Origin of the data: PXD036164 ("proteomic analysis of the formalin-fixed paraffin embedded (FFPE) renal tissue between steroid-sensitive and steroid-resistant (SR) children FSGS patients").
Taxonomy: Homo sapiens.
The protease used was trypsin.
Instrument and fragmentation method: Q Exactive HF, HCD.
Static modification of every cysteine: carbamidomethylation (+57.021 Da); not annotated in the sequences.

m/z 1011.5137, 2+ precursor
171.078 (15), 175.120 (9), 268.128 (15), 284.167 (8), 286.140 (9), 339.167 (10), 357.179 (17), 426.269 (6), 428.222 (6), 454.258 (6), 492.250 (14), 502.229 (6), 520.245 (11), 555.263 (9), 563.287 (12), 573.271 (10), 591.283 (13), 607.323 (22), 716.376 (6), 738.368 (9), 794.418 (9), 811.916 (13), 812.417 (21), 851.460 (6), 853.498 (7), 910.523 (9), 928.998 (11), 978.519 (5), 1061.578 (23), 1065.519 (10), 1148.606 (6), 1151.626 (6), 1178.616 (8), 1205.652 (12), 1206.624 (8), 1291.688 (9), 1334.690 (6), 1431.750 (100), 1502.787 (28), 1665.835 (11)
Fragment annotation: 175.120 (y1), 607.323 (y5), 738.368 (y6), 851.460 (y7), 1061.578 (y9), 1148.606 (y10), 1205.652 (y11), 1334.690 (y12), 1431.750 (y13), 716.376 (y13 2+), 1502.787 (y14), 1665.835 (y15), 286.140 (b3), 357.179 (b4), 520.245 (b5), 591.283 (b6), 492.250 (y4-H2O), 268.128 (b3-H2O), 339.167 (b4-H2O), 502.229 (b5-H2O), 573.271 (b6-H2O), 563.287 (a6)
Leading candidate: PSTAYAPEGSPILMPAYTR 0.99
Mods: none
Precursor error: +9.9 ppm
Organism: Homo sapiens
Observed mass: 2021.013 Da
Stretches of unproven order: P1-T3, P11-I12, P15-T18